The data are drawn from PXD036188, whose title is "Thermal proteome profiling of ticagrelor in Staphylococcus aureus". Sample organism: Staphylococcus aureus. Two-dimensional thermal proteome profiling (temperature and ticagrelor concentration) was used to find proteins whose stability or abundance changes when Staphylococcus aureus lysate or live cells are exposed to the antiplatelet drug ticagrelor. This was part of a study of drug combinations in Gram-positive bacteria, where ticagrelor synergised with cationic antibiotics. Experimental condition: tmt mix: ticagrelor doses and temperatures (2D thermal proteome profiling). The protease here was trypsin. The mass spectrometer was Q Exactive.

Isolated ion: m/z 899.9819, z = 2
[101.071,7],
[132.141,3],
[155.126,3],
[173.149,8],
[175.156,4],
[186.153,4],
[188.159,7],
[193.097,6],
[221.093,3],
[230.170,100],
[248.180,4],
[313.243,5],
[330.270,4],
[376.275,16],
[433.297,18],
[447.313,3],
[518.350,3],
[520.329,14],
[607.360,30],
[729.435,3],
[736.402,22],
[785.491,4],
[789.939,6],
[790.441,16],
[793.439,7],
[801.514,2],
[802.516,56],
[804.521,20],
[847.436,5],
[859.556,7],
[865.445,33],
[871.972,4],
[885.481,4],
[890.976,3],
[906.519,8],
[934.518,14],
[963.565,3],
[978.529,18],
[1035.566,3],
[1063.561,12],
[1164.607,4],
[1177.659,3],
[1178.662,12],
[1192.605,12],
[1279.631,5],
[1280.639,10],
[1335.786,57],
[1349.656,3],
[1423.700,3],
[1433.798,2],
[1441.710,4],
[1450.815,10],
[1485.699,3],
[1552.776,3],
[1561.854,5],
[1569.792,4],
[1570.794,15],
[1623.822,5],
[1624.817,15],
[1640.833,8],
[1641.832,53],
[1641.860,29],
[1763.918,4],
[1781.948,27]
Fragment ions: imm Q (101.071) | a_2 (193.097) | b_2 (221.093) | cleaved tag (230.170) | y_1 (376.275) | y_2 (433.297) | y_3 (520.329) | y_4 (607.360) | K[TMT6plex]IEE internal (729.435) | y_5 (736.402) | y_10²⁺ (789.939) | y_6-H2O (847.436) | y_6 (865.445) | precursor-H2O²⁺ (890.976) | a_6 (906.519) | b_6 (934.518) | y_7 (978.529) | a_7 (1035.566) | b_7 (1063.561) | a_8 (1164.607) | b_8 (1192.605) | b_9 (1279.631) | y_8 (1335.786) | b_11 (1423.700) | y_9-NH3 (1433.798) | y_9 (1450.815) | y_10-NH3 (1561.854)
Leading candidate: GYQDK[TMT6plex]IEESSGK[TMT6plex]
Estimated confidence: 0.99
Other candidates: -
PTMs: a TMT 6/10/11-plex tag on K5 and a TMT 6/10/11-plex tag on K12; Formula: C72[13C]8H129N17[15N]2O27; Theoretical neutral mass: 1797.9514 Da; Precursor error: -1.2 ppm; Bonds covered: 10 of 11; Organism: Staphylococcus aureus; Measured neutral mass: 1797.949 Da; Residues the ladder does not order: G1-Y2